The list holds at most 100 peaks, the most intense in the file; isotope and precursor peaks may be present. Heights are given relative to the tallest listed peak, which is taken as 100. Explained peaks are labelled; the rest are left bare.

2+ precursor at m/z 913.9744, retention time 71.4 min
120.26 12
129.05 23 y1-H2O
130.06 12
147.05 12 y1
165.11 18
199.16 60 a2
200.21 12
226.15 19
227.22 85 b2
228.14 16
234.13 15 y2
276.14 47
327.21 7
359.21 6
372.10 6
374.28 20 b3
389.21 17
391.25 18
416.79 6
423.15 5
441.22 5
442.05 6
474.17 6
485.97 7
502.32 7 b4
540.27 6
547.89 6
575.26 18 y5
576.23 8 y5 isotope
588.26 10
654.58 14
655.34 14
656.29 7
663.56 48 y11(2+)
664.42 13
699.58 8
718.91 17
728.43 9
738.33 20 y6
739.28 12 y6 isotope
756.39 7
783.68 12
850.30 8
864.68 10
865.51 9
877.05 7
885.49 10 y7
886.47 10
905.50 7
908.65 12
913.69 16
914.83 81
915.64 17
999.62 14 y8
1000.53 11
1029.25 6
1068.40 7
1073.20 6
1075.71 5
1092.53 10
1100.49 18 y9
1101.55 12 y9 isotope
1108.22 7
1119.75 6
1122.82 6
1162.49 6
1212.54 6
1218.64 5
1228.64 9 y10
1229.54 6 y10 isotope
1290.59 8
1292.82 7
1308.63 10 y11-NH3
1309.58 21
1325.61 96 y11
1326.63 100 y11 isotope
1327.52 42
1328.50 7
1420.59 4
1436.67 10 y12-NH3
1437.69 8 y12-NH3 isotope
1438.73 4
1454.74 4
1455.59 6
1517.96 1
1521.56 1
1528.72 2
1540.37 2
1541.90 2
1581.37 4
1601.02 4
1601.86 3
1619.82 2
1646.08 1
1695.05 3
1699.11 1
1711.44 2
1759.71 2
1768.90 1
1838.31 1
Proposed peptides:
- ILFQPQTNFYNNLSK | almost certain, 99%
Modified residues: none | Formula: C85H127N21O24 | Calculated monoisotopic mass: 1825.9363 Da | Precursor error: -1.1 ppm | Bonds covered: 11 of 14 | Order not fixed by the main ion series: N11-L13

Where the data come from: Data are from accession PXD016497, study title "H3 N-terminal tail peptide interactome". In terms of species, the sample is from Xenopus laevis. The sample was digested using trypsin. Spectra were recorded on Orbitrap Fusion using HCD fragmentation. Fragments were measured at unit resolution, so match them within 0.5 m/z.